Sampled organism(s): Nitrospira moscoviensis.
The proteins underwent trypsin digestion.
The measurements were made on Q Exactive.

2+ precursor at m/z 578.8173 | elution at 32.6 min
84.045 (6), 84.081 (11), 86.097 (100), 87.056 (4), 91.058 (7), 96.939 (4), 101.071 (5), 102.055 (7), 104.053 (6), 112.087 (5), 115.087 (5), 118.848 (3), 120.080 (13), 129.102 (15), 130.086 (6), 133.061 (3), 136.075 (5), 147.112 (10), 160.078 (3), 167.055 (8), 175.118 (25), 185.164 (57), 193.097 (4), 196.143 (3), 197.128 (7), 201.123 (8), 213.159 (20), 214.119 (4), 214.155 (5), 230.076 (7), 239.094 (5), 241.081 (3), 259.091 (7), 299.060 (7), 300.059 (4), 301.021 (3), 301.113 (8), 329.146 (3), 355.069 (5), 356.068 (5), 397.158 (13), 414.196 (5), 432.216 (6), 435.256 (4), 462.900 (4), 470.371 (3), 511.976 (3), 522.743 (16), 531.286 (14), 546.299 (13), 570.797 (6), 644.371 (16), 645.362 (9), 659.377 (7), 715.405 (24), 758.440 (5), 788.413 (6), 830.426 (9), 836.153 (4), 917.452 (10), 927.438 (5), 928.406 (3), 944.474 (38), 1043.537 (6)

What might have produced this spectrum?
1) IVNDALVQER, probability 0.99

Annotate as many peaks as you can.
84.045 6 imm E-H2O
84.081 11 unassigned
86.097 100 imm L/I
87.056 4 imm N
91.058 7 unassigned
96.939 4 unassigned
101.071 5 imm Q
102.055 7 imm E
104.053 6 unassigned
112.087 5 imm R-NH3
115.087 5 unassigned
118.848 3 unassigned
120.080 13 unassigned
129.102 15 unassigned
130.086 6 unassigned
133.061 3 unassigned
136.075 5 unassigned
147.112 10 unassigned
160.078 3 unassigned
167.055 8 unassigned
175.118 25 y1
185.164 57 a2
193.097 4 unassigned
196.143 3 unassigned
197.128 7 unassigned
201.123 8 unassigned
213.159 20 b2
214.119 4 internal VN
214.155 5 unassigned
230.076 7 internal ND
239.094 5 unassigned
241.081 3 unassigned
259.091 7 unassigned
299.060 7 unassigned
300.059 4 unassigned
301.021 3 unassigned
301.113 8 internal NDA
329.146 3 internal VND
355.069 5 unassigned
356.068 5 unassigned
397.158 13 unassigned
414.196 5 internal NDAL
432.216 6 y3
435.256 4 unassigned
462.900 4 unassigned
470.371 3 unassigned
511.976 3 unassigned
522.743 16 unassigned
531.286 14 y4
546.299 13 unassigned
570.797 6 unassigned
644.371 16 y5
645.362 9 unassigned
659.377 7 unassigned
715.405 24 y6
758.440 5 unassigned
788.413 6 unassigned
830.426 9 y7
836.153 4 unassigned
917.452 10 unassigned
927.438 5 y8-NH3
928.406 3 unassigned
944.474 38 y8
1043.537 6 y9

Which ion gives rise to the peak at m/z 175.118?
What appears at m/z 175.118 is y1, namely the last residue (R), charge 1+.

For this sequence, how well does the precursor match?
Calculated m/z 578.8197 implies an error of -4.1 ppm.

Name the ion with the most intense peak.
m/z 86.097, ion imm L/I, the immonium ion of leucine or isoleucine.

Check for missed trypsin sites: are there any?
There are none.